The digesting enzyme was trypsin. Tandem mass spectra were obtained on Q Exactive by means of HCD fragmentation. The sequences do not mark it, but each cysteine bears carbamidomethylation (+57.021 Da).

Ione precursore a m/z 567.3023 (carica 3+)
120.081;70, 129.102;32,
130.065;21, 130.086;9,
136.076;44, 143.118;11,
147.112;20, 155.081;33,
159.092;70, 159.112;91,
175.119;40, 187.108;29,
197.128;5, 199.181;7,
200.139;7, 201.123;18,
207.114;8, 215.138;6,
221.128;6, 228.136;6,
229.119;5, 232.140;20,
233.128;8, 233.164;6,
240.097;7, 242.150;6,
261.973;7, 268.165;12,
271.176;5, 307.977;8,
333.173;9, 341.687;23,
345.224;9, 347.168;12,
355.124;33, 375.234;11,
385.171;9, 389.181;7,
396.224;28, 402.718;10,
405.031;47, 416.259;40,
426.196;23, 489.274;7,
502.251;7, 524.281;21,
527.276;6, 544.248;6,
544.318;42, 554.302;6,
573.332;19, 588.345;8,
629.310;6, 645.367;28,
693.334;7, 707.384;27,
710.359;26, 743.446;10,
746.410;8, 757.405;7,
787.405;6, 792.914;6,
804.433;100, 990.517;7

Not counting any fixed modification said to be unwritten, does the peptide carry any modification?
The answer is no.

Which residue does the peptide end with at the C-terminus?
Residue: arginine (R).

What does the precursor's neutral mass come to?
First m/z − 1.00728, then × 3: 1698.885 Da.

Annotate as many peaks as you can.
175.119  y1+
345.224  y3+
416.259  y4+
544.318  y5+
707.384  y6+
804.433  y7+
402.718  y7++
990.517  y8+
757.405  y13++
187.108  b2+
787.405  y7-NH3+
159.112  a2+
155.081  internal PG
197.128  internal VP
242.150  internal IQ
268.165  internal PGI
389.181  internal PYQ
396.224  internal PGIQ
524.281  internal PGIQQ
710.359  internal PGIQQW
136.076  Imm-Y
159.092  Imm-W

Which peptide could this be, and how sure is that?
#1 SVPGIQQWPYQAVAR (confidence 0.99)

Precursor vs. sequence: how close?
m/z (calc) = 567.3020; error = +0.5 ppm.

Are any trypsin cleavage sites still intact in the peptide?
None were missed.